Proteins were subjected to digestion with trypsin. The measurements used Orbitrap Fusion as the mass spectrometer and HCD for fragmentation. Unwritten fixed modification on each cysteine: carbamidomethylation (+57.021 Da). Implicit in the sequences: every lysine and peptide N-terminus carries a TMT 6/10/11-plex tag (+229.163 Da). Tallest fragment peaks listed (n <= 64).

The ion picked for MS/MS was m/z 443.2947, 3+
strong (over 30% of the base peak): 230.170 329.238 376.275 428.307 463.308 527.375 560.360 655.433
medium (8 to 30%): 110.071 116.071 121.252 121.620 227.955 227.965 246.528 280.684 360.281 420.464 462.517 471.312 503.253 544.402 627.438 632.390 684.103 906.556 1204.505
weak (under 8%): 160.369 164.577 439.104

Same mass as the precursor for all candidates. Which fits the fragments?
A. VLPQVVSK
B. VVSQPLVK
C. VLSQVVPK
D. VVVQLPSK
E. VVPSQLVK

D.

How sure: 99%
Fragment annotation:
- whole tag, 230.170
- y3++, 280.684
- b1, 329.238
- y1, 376.275
- b2, 428.307
- y2, 463.308
- b3, 527.375
- y3, 560.360
- a4, 627.438
- b4, 655.433